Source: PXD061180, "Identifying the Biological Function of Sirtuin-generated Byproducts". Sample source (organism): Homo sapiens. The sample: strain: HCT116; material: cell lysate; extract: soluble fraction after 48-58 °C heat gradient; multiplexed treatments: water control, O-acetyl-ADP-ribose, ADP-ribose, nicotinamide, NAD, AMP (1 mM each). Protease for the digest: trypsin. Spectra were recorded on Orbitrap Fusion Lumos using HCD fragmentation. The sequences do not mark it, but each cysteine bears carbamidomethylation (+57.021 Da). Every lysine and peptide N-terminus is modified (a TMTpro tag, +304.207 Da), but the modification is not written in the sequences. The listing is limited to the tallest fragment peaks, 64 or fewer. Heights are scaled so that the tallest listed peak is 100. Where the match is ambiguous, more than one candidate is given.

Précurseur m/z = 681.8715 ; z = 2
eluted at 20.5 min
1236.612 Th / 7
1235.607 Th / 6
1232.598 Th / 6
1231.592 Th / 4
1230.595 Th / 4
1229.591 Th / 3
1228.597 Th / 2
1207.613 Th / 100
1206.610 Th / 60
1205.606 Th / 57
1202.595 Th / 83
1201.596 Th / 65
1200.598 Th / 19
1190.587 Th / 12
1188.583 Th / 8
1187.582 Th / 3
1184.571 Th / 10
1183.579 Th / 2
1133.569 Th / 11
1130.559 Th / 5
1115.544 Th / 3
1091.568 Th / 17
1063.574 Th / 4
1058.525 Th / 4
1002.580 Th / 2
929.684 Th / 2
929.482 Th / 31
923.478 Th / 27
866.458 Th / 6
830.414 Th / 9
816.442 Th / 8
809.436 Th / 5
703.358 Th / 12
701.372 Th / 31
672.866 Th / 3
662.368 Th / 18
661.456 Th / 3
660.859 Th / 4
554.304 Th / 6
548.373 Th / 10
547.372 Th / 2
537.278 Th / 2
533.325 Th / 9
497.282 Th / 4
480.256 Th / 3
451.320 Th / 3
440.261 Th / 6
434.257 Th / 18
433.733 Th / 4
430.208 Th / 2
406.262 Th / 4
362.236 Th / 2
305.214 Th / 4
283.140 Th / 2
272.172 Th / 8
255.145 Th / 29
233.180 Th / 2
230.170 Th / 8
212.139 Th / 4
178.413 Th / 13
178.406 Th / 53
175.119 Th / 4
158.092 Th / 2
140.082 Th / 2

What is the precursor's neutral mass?
By the relation M = (m/z − 1.00728) × 2, M is 1361.728 Da.

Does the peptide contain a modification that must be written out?
No.

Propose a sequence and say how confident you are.
* EVEFGGPAPR, 99%

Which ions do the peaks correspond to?
m/z 158.092: y1-NH3
m/z 175.119: y1
m/z 255.145: y2-NH3
m/z 272.172: y2
m/z 283.140: internal-GGPA
m/z 305.214: whole tag
m/z 406.262: a1
m/z 434.257: b1
m/z 440.261: y4
m/z 480.256: y5-NH3
m/z 497.282: y5
m/z 533.325: b2
m/z 537.278: y6-NH3
m/z 554.304: y6
m/z 662.368: b3
m/z 672.866: prec-H2O++
m/z 701.372: y7
m/z 809.436: b4
m/z 830.414: y8
m/z 866.458: b5
m/z 923.478: b6
m/z 929.482: y9
m/z 1063.574: a8
m/z 1091.568: b8

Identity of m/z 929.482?
It is y9 at m/z 929.482: the last 9 residues (VEFGGPAPR), charge 1+.

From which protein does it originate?
YLP motif-containing protein 1 (YLPM1, P49750), residues 1858 to 1867.